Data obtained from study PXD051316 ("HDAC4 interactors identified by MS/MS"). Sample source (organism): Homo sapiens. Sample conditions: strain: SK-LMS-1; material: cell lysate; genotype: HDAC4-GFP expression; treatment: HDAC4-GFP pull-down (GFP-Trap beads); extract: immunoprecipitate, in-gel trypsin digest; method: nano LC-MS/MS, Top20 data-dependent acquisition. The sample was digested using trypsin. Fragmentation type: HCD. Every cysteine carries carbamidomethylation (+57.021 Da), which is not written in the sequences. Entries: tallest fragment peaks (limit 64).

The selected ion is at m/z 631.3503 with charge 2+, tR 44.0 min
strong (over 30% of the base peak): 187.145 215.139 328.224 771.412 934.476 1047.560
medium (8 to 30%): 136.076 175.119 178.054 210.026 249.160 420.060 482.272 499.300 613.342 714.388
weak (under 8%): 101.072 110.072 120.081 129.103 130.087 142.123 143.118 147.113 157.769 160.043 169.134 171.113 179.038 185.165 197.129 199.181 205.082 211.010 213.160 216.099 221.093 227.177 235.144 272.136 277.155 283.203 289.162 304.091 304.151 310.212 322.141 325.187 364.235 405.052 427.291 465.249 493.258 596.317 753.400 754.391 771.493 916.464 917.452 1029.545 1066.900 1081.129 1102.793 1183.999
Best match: TLLYGTNPLNR (prob. 0.99)
Mods: none; Calculated monoisotopic mass: 1260.6826 Da; Share of listed intensity explained: 81%; Species: Homo sapiens; Specificity: one end was not made by the enzyme
Fragment annotation: 136.076 is Y immonium, 175.119 is y1, 187.145 is a2, 197.129 is b2-H2O, 199.181 is internal LL-CO, 215.139 is b2, 216.099 is internal TN, 221.093 is internal YG, 227.177 is internal LL, 249.160 is internal LY-CO, 272.136 is y2-NH3, 277.155 is internal LY, 289.162 is y2, 310.212 is b3-H2O, 322.141 is internal YGT, 325.187 is internal NPL, 328.224 is b3, 482.272 is y4-NH3, 499.300 is y4, 596.317 is y5-NH3, 613.342 is y5, 714.388 is y6, 753.400 is y7-H2O, 754.391 is y7-NH3, 771.412 is y7, 916.464 is y8-H2O, 917.452 is y8-NH3, 934.476 is y8, 1029.545 is y9-H2O, 1047.560 is y9